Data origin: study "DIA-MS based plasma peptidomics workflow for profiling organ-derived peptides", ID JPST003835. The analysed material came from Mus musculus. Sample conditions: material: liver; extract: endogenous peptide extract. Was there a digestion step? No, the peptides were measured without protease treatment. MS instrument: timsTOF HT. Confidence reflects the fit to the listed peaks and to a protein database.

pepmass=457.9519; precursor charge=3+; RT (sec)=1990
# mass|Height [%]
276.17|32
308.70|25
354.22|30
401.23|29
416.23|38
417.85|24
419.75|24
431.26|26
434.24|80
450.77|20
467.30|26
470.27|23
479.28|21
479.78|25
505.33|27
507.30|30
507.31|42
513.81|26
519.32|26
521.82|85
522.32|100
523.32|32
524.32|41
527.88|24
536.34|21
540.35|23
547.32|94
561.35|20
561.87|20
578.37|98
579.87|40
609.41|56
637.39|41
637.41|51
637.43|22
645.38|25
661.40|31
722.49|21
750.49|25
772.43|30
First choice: TGFKIPQKGILIG (fairly confident, 90%)
Modifications: none; Chemical formula: C65H110N16O16; Calculated mass: 1370.8286 Da; Intensity explained: 31%; Bonds covered: 5 of 12; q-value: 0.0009; Protein: Carbamoyl-phosphate synthase [ammonia], mitochondrial (Cps1, Q8C196); Position in protein: 1353-1365; Precursor neutral mass: 1370.834 Da
Fragment matches:
354.22 → int PQK
416.23 → b4-H2O
434.24 → b4
450.77 → b8(2+)
467.30 → int KIPQ
470.27 → b9-H2O(2+)
479.28 → b9(2+)
524.32 → int PQKGI
547.32 → b5
637.41 → int PQKGIL
772.43 → b7